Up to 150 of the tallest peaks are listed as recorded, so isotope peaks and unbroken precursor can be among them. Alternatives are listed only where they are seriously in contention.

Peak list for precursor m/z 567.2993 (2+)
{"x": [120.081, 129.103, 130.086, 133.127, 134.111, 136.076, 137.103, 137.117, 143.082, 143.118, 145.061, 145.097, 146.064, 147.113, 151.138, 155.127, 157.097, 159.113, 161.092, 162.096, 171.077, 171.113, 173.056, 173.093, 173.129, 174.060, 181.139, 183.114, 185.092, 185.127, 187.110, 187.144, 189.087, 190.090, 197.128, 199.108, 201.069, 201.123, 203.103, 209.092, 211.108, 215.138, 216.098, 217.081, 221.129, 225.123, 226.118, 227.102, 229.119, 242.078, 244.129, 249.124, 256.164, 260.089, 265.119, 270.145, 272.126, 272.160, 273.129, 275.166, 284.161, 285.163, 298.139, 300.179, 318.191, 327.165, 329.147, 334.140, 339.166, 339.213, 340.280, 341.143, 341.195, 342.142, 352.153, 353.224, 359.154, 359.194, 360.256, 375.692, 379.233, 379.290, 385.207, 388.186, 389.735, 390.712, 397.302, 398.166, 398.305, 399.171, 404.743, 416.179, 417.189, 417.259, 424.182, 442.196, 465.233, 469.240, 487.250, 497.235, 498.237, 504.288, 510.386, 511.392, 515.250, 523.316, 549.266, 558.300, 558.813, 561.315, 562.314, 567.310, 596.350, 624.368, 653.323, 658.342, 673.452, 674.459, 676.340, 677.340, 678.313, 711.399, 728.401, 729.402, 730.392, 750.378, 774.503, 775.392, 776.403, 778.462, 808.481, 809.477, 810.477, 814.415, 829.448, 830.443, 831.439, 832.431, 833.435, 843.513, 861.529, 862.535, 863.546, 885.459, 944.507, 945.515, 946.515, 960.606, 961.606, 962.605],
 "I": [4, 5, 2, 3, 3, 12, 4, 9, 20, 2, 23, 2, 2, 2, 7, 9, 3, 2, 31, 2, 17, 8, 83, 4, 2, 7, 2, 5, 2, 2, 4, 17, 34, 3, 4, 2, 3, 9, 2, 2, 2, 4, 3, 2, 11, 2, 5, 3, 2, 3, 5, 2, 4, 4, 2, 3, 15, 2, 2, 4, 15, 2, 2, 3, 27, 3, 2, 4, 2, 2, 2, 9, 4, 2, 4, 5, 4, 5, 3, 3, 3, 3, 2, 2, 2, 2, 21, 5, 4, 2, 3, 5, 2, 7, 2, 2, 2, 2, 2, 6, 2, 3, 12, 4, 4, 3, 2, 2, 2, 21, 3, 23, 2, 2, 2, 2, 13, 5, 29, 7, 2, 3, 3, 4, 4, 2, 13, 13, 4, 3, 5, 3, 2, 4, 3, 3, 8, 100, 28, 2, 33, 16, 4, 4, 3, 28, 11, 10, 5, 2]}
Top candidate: STIGVDGSVYK(+8)
Confidence: near certain
Calculated mass: 1132.5856 Da; Precursor mass error: -1.3 ppm; Backbone bonds with an ion: 9 of 10; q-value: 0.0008; Protein match: Hexokinase-2 (HK2, P52789); Position in protein: 408-418; Protein's organism: Homo sapiens
Peak annotations:
m/z 136.076: Y immonium
m/z 137.117: y1-H2O
m/z 155.127: y1
m/z 161.092: a2
m/z 162.096: a2 isotope
m/z 171.077: b2-H2O
m/z 189.087: b2
m/z 190.090: b2 isotope
m/z 226.118: int GSV-H2O
m/z 242.078: int DGS-H2O
m/z 244.129: int GSV
m/z 260.089: int DGS
m/z 272.126: int GVD
m/z 272.160: int TIG
m/z 273.129: int GVD isotope
m/z 284.161: b3-H2O
m/z 285.163: b3-H2O isotope
m/z 300.179: y2-H2O
m/z 318.191: y2
m/z 329.147: int GVDG
m/z 359.154: int VDGS
m/z 359.194: b4
m/z 385.207: int IGVD
m/z 417.259: y3
m/z 504.288: y4
m/z 558.300: parent-H2O^2
m/z 561.315: y5
m/z 562.314: y5 isotope
m/z 676.340: y6
m/z 677.340: y6 isotope
m/z 814.415: y8-H2O
m/z 832.431: y8
m/z 833.435: y8 isotope
m/z 945.515: y9
m/z 946.515: y9 isotope

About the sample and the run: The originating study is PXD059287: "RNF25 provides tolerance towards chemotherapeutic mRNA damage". Origin (species): Homo sapiens. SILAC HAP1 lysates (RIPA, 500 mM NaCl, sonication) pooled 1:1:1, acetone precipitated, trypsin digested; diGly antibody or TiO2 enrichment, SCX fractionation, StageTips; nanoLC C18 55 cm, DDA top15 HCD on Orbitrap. Experimental condition: strain: HAP1; material: cells; dose: 5 µM; time: 4 hours; extract: diGly (ubiquitin remnant) peptide enrichment. Protease used: trypsin. The mass spectrometer used was Q Exactive Plus, with HCD as the fragmentation method.